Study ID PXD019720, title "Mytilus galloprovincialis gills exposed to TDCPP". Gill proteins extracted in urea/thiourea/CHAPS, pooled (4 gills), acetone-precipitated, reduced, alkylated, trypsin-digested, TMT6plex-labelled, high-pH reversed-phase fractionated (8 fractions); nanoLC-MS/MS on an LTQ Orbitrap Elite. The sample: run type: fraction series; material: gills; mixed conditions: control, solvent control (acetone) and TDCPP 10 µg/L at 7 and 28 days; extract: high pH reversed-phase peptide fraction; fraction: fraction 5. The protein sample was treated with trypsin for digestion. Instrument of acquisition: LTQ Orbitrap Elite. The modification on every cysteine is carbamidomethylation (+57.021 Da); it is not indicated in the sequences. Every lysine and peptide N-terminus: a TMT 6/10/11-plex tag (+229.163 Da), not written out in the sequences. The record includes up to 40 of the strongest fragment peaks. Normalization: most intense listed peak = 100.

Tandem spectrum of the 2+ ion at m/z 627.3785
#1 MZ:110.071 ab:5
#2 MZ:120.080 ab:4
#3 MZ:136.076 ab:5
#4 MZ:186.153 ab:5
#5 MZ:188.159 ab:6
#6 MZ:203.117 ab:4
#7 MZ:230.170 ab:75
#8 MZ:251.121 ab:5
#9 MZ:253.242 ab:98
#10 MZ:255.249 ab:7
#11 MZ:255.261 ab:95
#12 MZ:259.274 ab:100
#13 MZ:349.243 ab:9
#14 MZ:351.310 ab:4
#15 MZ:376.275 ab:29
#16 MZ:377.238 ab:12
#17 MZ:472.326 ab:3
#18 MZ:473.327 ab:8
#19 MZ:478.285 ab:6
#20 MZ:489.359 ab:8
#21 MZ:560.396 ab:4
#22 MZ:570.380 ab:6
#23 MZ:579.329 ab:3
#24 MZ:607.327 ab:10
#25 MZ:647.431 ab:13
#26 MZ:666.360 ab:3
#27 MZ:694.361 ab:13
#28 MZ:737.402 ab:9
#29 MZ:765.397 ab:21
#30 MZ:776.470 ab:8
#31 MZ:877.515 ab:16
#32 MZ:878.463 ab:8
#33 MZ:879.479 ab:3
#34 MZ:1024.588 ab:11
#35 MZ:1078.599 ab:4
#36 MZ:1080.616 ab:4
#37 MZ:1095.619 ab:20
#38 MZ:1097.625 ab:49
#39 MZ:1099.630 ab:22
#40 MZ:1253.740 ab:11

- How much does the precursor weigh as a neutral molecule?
  It comes to 1252.742 Da, via (m/z − 1.00728) × 2.

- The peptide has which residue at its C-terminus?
  The residue is lysine (K).

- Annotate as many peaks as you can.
  immonium F (120.080), intact tag (230.170), a1 (349.243), y1 (376.275), b1 (377.238), b2 (478.285), y2 (489.359), y3 (560.396), a3 (579.329), b3 (607.327), y4 (647.431), a4 (666.360), b4 (694.361), a5 (737.402), b5 (765.397), y5 (776.470), y6 (877.515), p (1253.740)

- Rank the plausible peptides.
  1. FTESAIK (confidence 99%)